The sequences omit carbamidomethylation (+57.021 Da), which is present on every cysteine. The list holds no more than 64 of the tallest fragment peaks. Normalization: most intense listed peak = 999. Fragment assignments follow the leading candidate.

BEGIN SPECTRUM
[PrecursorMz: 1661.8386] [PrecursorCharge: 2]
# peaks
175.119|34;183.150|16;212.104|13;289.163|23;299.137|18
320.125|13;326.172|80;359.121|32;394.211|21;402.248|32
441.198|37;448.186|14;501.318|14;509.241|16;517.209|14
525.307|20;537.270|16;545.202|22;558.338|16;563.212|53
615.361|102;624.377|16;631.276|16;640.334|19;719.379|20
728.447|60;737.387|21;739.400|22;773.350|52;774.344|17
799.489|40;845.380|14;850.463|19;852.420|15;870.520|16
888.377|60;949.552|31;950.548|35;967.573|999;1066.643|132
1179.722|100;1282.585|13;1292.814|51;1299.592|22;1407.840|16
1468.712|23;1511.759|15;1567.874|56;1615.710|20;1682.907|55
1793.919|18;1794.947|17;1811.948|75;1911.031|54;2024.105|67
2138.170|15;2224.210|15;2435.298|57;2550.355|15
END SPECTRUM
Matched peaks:
175.12: y1
289.16: y2
402.25: y3
501.32: y4
558.34: y5
615.36: y6
728.45: y7
799.49: y8
870.52: y9
967.57: y10
1066.64: y11
1179.72: y12
1292.81: y13
1407.84: y14
1567.87: y15
1682.91: y16
1811.95: y17
1911.03: y18
2024.11: y19
2224.21: y21
2435.30: y23
2550.36: y24
320.13: b3
448.19: b5
563.21: b6
773.35: b8
888.38: b9
1299.59: b13
1511.76: b15
950.55: y10-NH3
1793.92: y17-H2O
545.20: b6-H2O
212.10: internal PN
299.14: internal PNS
326.17: internal DPI
359.12: internal DGAD
441.20: internal DPID
525.31: internal PNSIL
537.27: internal PIDPN
624.38: internal PNSILV
Best candidate: GFDGADPIDPNSILVEDCDILVPAALGGVINR
Probability: 99%
Formula: C145H232N38O49S | Precursor mass error: +2.3 ppm | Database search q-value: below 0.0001

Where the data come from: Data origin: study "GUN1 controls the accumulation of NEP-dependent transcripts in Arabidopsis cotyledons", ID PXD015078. Species: Arabidopsis thaliana. Soluble proteins from ground 6 DAS seedlings in HEPES buffer, short SDS-PAGE, in-gel trypsin digestion; nanoLC on a 40 cm C18 column, 60 min gradient, Q Exactive HF DDA (top 30). The sample: strain: Col-0; genotype: wild type; material: seedlings (cotyledons); treatment: none (no lincomycin); time: 6 days after sowing; extract: soluble protein fraction. Protease for the digest: trypsin.